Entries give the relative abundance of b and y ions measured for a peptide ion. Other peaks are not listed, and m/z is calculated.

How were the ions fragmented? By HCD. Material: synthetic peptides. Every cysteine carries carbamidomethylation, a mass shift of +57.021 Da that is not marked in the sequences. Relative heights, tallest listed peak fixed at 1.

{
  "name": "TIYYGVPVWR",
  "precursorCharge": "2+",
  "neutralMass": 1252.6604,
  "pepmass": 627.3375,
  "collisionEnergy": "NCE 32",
  "mzs": [175.119, 215.139, 361.198, 378.202, 557.319, 656.388, 713.409, 876.473, 1039.536],
  "intensities": [0.19, 0.38, 0.02, 0.11, 0.53, 0.07, 0.66, 0.55, 1.00],
  "assignment": ["y1+", "b2+", "y2+", "b3+", "y4+", "y5+", "y6+", "y7+", "y8+"]
}

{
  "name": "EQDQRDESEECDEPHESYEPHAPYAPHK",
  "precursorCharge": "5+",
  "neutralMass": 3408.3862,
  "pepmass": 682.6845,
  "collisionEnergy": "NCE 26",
  "mzs": [147.113, 191.116, 258.108, 356.692, 381.224, 452.262, 509.267, 554.927, 587.278, 630.292, 668.634, 712.378, 721.978, 763.357, 764.992, 783.415, 808.006, 837.017, 880.413, 1082.463],
  "intensities": [0.11, 0.07, 0.15, 0.22, 0.16, 0.08, 1.00, 0.14, 0.51, 0.13, 0.35, 0.96, 0.69, 0.13, 0.75, 0.32, 0.39, 0.33, 0.31, 0.12],
  "assignment": ["y1+", "y3++", "b2+", "y6++", "y3+", "y4+", "y9++", "y14+++", "y15+++", "y16+++", "y17+++", "y6+", "y18+++", "y13++", "y19+++", "y7+", "y20+++", "y21+++", "y15++", "y18++"]
}

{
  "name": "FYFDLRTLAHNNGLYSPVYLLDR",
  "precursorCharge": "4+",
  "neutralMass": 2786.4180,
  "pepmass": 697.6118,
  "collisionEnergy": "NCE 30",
  "mzs": [175.119, 290.146, 311.139, 403.230, 438.253, 516.314, 573.234, 632.827, 679.377, 689.849, 746.870, 775.381, 778.446, 831.923, 833.434, 875.499, 913.455, 943.467, 956.971, 962.531, 1055.031, 1056.551, 1127.588, 1264.647],
  "intensities": [0.29, 0.10, 0.10, 0.38, 0.12, 0.48, 0.03, 0.05, 1.00, 0.09, 0.09, 0.46, 0.22, 0.39, 0.07, 0.27, 0.17, 0.07, 0.12, 0.06, 0.06, 0.07, 0.11, 0.06],
  "assignment": ["y1+", "y2+", "b2+", "y3+", "y7++", "y4+", "b4+", "b10++", "y5+", "b11++", "b12++", "b13++", "y6+", "b14++", "b21+++", "y7+", "b15++", "b7+", "b16++", "y8+", "b18++", "b8+", "b9+", "b10+"]
}